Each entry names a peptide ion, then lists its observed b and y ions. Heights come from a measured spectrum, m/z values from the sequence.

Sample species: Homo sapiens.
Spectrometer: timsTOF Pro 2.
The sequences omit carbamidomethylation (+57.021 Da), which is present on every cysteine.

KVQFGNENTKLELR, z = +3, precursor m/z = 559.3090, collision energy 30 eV
mz[288.203]=59 y2, mz[356.229]=27 b3,
mz[402.206]=100 b7++, mz[417.246]=29 y3,
mz[530.330]=55 y4, mz[558.804]=52 y9++,
mz[587.315]=49 y10++, mz[658.425]=28 y5,
mz[660.849]=15 y11++, mz[674.362]=83 b6,
mz[759.472]=35 y6, mz[774.412]=67 y13++,
mz[803.405]=31 b7, mz[873.515]=20 y7

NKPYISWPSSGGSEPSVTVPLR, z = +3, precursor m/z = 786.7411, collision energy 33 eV
mz[288.203]=36 y2, mz[342.724]=30 y6++,
mz[385.256]=40 y3, mz[434.766]=25 y8++,
mz[503.261]=51 b4, mz[585.372]=84 y5,
mz[609.301]=12 b11++, mz[616.345]=79 b5,
mz[643.341]=26 y13++, mz[735.383]=14 y15++,
mz[745.849]=38 b14++, mz[771.472]=100 y7,
mz[828.423]=34 y16++, mz[868.525]=71 y8,
mz[889.457]=55 b7, mz[986.509]=69 b8,
mz[997.568]=69 y9, mz[1073.542]=12 b9,
mz[1274.616]=26 b12, mz[1490.691]=27 b14

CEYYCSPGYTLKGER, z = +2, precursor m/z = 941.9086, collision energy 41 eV
mz[290.081]=82 b2, mz[361.183]=31 y3,
mz[453.144]=100 b3, mz[489.278]=43 y4,
mz[602.362]=49 y5, mz[616.207]=60 b4,
mz[703.410]=16 y6, mz[776.238]=16 b5,
mz[863.270]=16 b6, mz[1020.547]=68 y9,
mz[1107.579]=53 y10, mz[1267.610]=31 y11,
mz[1281.455]=44 b10, mz[1430.673]=16 y12

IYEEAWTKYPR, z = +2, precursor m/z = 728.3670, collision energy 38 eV
mz[272.172]=92 y2, mz[277.155]=67 b2,
mz[435.235]=100 y3, mz[563.330]=64 y4,
mz[664.378]=86 y5, mz[921.494]=28 y7,
mz[1050.537]=28 y8, mz[1179.579]=31 y9,
mz[1342.643]=72 y10

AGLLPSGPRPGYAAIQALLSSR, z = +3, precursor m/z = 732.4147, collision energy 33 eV
mz[242.150]=32 b3, mz[349.183]=13 y3,
mz[355.234]=74 b4, mz[387.727]=11 y7++,
mz[444.269]=14 y8++, mz[452.287]=6 b5,
mz[462.267]=26 y4, mz[539.319]=14 b6,
mz[575.351]=18 y5, mz[583.819]=12 b12++,
mz[646.388]=20 y6, mz[654.857]=12 b14++,
mz[673.875]=3 y13++, mz[711.399]=11 b15++,
mz[774.447]=30 y7, mz[800.452]=8 y15++,
mz[810.946]=3 b17++, mz[828.963]=13 y16++,
mz[867.489]=12 b18++, mz[872.479]=21 y17++,
mz[887.531]=15 y8, mz[921.005]=100 y18++,
mz[924.031]=3 b19++, mz[958.568]=12 y9,
mz[977.547]=7 y19++, mz[1029.605]=8 y10,
mz[1034.089]=3 y20++, mz[1062.600]=16 y21++,
mz[1308.706]=6 b14, mz[1346.743]=4 y13

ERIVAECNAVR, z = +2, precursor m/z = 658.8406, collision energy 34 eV
mz[498.303]=61 b4, mz[619.298]=100 y5,
mz[698.383]=79 b6, mz[748.341]=15 y6,
mz[819.378]=55 y7, mz[1031.530]=13 y9,
mz[1043.494]=33 b9

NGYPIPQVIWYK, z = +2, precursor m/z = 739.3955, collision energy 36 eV
mz[310.176]=29 y2, mz[335.135]=93 b3,
mz[432.188]=42 b4, mz[496.255]=51 y3,
mz[545.272]=24 b5, mz[609.340]=35 y4,
mz[708.408]=8 y5, mz[836.466]=8 y6,
mz[933.519]=44 y7, mz[982.536]=54 b9,
mz[1046.603]=19 y8, mz[1143.656]=100 y9

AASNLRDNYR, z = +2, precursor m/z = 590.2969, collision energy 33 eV
mz[338.182]=55 y2, mz[344.156]=76 b4,
mz[452.225]=45 y3, mz[567.252]=100 y4,
mz[613.342]=81 b6, mz[728.369]=63 b7,
mz[842.411]=83 b8, mz[1005.475]=52 b9,
mz[1037.512]=10 y8

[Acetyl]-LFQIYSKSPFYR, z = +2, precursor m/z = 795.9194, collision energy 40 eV
mz[338.182]=66 y2, mz[582.303]=96 y4,
mz[794.408]=39 b6, mz[797.430]=100 y6,
mz[1009.535]=61 b8, mz[1253.656]=43 b10,
mz[1435.737]=63 y11

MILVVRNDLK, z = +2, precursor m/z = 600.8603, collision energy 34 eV
mz[245.132]=10 b2, mz[260.197]=34 y2,
mz[358.216]=19 b3, mz[489.267]=30 y4,
mz[645.368]=17 y5, mz[744.436]=16 y6,
mz[826.497]=7 b7, mz[843.505]=44 y7,
mz[941.524]=57 b8, mz[956.589]=100 y8,
mz[1054.608]=31 b9, mz[1069.673]=7 y9